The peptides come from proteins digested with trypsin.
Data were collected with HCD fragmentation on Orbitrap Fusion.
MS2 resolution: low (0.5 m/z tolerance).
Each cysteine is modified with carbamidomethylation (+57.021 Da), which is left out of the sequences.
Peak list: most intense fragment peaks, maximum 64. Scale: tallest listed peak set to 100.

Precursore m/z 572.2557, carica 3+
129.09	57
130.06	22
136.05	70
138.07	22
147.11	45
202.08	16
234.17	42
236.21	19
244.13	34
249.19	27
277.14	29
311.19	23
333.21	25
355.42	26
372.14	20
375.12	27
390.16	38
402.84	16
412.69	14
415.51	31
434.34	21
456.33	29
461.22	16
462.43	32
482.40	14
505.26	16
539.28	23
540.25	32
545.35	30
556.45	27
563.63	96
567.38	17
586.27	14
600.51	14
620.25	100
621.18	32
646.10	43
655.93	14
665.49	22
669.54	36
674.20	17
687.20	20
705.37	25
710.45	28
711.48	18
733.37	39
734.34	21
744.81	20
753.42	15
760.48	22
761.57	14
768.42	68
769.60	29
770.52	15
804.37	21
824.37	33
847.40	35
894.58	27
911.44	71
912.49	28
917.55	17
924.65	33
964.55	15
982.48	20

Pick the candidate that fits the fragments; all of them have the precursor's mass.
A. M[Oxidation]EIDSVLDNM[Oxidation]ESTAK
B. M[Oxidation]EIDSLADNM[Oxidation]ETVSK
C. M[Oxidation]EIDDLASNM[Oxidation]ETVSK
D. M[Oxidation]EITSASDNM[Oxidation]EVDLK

M[Oxidation]EIDDLASNM[Oxidation]ETVSK, option C.

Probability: 99%
Ions assigned: y1-H2O = 129.09, y1 = 147.11, y2 = 234.17, a2 = 249.19, b2 = 277.14, y3 = 333.21, b3-H2O = 372.14, b3 = 390.16, b7²⁺ = 402.84, y7²⁺ = 412.69, y4 = 434.34, y8²⁺ = 456.33, b4 = 505.26, y5-H2O = 545.35, b5 = 620.25, b5 isotope = 621.18, a6 = 705.37, y6 = 710.45, b6 = 733.37, b6 isotope = 734.34, b7 = 804.37, y7 = 824.37, y8 = 911.44, y8 isotope = 912.49, y9 = 982.48